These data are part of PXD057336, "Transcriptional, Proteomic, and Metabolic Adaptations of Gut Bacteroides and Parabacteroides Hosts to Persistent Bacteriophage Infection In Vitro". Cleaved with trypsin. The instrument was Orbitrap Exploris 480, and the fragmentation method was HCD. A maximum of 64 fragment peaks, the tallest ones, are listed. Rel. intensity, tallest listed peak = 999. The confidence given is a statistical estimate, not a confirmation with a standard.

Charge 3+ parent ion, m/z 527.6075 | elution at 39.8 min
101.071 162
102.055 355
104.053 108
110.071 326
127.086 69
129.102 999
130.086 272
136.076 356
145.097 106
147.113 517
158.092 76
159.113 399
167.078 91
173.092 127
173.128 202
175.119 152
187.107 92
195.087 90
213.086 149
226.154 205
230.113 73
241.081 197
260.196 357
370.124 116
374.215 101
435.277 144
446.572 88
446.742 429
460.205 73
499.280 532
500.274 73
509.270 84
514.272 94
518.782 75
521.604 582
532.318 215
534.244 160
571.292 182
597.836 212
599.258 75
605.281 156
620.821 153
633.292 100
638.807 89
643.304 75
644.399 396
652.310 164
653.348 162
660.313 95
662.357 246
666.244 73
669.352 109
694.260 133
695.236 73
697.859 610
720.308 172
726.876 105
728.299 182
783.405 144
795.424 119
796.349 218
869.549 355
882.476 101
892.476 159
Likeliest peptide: QEEMGHPKPSSIIK (99%)
Calculated mass: 1579.8028 Da
Mass error: -1.4 ppm
Explained intensity: 49%
Bond coverage: 8 of 13
Precursor neutral mass: 1579.801 Da
Ions assigned: 129.102 is y1-H2O+, 521.604 is prec-H2O+++, 147.113 is y1+, 644.399 is y6+, 260.196 is y2+, 869.549 is y8+, 102.055 is imm E, 110.071 is imm H, 130.086 is y1-NH3+, 662.357 is y12++, 532.318 is y10++, 597.836 is y11++, 241.081 is b2-NH3+, 652.310 is b12-H2O++, 101.071 is a1+, 653.348 is y12-H2O++, 435.277 is y8++, 694.260 is b6-H2O+, 370.124 is b3-NH3+, 104.053 is imm M, 726.876 is y13++, 695.236 is b6-NH3+, 460.205 is b8-H2O++, 230.113 is a2+
Probable second peptide in the scan: EMAREELDAC[Carbamidomethyl]QAR, 3+, precursor 526.90. Ions: 175.119 is y1+, 374.215 is y3+, 534.244 is y4+, 605.281 is y5+, 720.308 is y6+